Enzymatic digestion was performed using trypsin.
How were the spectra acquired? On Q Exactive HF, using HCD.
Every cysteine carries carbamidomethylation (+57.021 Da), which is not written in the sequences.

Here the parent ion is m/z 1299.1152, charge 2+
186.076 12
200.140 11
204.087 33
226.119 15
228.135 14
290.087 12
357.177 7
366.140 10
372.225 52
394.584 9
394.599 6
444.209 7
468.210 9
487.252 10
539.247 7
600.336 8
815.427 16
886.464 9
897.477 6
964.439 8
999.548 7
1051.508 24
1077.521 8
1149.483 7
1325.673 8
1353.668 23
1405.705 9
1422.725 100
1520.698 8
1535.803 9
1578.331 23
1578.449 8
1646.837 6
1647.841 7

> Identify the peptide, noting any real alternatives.
1. NLESSTGFQIPS[+79.9663]QELASQIDPQK - very strong, 99%

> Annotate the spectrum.
1422.725 -> y(13)-H3PO4+; 372.225 -> y(3)+; 815.427 -> y(7)+; 226.119 -> int PQ; 228.135 -> b(2)+; 200.140 -> a(2)+; 487.252 -> y(4)+; 886.464 -> y(8)+; 1535.803 -> y(14)-H3PO4+; 600.336 -> y(5)+; 1077.521 -> b(10)+; 964.439 -> b(9)+; 1325.673 -> y(12)-H3PO4+; 1520.698 -> y(13)+; 357.177 -> b(3)+; 999.548 -> y(9)+; 444.209 -> b(4)+

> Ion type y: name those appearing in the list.
y3, y4, y5, y7, y8, y9 and y13.

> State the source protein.
Zinc finger protein 281 (ZNF281, Q9Y2X9), residues 796 to 818.

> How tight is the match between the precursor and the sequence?
Theory gives m/z 1299.1102; the error is then +3.9 ppm.